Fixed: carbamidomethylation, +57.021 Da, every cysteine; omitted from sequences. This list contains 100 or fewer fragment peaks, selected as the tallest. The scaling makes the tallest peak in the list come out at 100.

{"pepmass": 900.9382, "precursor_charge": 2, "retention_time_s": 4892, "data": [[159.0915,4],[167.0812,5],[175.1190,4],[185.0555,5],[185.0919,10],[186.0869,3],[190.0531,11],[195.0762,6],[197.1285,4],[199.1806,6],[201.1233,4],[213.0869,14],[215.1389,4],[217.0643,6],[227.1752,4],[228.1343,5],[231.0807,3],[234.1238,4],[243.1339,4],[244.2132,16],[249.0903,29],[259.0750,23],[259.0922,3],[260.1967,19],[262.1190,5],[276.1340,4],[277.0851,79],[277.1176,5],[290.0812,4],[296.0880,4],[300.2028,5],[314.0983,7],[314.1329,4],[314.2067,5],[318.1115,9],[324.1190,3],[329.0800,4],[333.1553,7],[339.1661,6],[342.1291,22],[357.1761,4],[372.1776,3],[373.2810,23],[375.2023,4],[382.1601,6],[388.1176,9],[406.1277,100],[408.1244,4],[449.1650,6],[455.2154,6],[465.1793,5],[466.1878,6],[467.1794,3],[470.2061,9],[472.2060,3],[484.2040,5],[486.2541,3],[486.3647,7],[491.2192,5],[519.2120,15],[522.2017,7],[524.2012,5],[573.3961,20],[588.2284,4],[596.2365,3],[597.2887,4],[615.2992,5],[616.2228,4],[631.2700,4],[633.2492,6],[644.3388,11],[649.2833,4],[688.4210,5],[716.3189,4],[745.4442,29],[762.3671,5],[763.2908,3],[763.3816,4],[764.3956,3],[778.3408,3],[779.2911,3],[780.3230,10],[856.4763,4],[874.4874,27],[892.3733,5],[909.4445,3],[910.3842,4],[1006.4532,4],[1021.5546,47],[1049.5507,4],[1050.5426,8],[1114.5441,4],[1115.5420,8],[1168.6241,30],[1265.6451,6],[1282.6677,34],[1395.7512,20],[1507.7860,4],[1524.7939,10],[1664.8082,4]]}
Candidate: M(+15.99)EELNFFEGDSILIK
Confidence: confident, 99%
Next best: none close
Modified residues: oxidation on M1 | Molecular formula: C81H125N17O27S | Error: -1.8 ppm | From protein: Cdc48-like protein, putative (EHI_176970, C4LY22) | Location: 46-60 | Taxon: Entamoeba histolytica | Residues the ladder does not order: M1-E2, I14-K15
Labelled peaks: 199.1806 is internal IL-CO | 201.1233 is internal SI | 213.0869 is b2-CH4SO | 215.1389 is internal EL-CO | 227.1752 is internal IL | 228.1343 is internal LN | 234.1238 is internal NF-CO | 243.1339 is internal EL | 249.0903 is a2 | 259.0750 is b2-H2O | 259.0922 is internal EE | 260.1967 is y2 | 262.1190 is internal NF | 277.0851 is b2 | 277.1176 is internal FE | 314.2067 is internal SIL | 339.1661 is internal ELN-H2O | 342.1291 is b3-CH4SO | 357.1761 is internal ELN | 372.1776 is internal EEL | 373.2810 is y3 | 375.2023 is internal LNF | 388.1176 is b3-H2O | 406.1277 is b3 | 449.1650 is internal FEGD | 455.2154 is b4-CH4SO | 486.3647 is y4 | 491.2192 is a4 | 519.2120 is b4 | 573.3961 is y5 | 616.2228 is b5-NH3 | 633.2492 is b5 | 688.4210 is y6 | 745.4442 is y7 | 763.2908 is b6-NH3 | 780.3230 is b6 | 856.4763 is y8-H2O | 874.4874 is y8 | 1021.5546 is y9 | 1168.6241 is y10 | 1265.6451 is y11-NH3 | 1282.6677 is y11 | 1395.7512 is y12 | 1524.7939 is y13

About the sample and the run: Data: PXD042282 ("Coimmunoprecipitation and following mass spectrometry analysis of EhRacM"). Organism(s): Entamoeba histolytica HM-1:IMSS. Recorded for this sample: strain: HM-1:IMSS; material: trophozoites; genotype: empty vector (pEhEx-HA mock); treatment: DSP crosslinking; medium: BIS medium; extract: anti-HA co-immunoprecipitation eluate. The digest was prepared with trypsin. Note that the instrument was Orbitrap Fusion Lumos.